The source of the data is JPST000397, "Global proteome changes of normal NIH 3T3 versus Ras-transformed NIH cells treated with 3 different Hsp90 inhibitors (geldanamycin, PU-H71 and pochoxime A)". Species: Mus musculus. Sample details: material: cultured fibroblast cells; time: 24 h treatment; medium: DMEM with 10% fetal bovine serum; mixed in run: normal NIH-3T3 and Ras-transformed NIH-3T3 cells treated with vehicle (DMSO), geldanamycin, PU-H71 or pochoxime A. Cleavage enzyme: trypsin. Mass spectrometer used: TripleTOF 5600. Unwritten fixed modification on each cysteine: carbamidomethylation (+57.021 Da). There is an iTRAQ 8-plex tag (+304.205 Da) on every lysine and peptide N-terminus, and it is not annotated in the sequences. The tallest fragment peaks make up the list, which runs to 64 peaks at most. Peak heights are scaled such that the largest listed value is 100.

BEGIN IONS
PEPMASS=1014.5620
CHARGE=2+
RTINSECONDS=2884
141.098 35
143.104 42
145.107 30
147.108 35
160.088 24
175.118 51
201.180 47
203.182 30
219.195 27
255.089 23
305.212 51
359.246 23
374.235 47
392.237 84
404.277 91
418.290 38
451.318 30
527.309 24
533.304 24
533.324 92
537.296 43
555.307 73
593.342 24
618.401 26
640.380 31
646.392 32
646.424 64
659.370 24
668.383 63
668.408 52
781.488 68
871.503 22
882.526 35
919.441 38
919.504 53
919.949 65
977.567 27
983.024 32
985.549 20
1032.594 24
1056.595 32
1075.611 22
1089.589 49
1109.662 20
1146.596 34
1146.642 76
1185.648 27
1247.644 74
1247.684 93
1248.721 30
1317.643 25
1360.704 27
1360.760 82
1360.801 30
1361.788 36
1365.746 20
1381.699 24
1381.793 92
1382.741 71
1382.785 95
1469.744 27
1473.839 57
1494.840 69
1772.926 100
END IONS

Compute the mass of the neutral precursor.
Subtract 1.00728 from the m/z and multiply the result by 2: 2027.109 Da.

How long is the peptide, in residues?
Its length is 17 residues.

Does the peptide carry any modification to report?
No reportable modification.

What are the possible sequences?
1) SYIITGGLGGFGLELAR 0.90

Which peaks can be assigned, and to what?
mz,ion
175.118,y1
305.212,intact tag
359.246,y3
527.309,a2
537.296,b2-H2O
555.307,b2
640.380,y6-H2O
668.383,b3
781.488,b4
882.526,b5
919.504,y9
1032.594,y10
1089.589,y11
1109.662,b8
1146.642,y12
1247.684,y13
1360.760,y14
1473.839,y15

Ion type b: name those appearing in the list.
b2, b3, b4, b5 and b8.

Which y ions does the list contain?
y1, y3, y9, y10, y11, y12, y13, y14 and y15.

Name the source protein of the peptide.
Fatty acid synthase (Fasn, P19096), residues 1879 to 1895.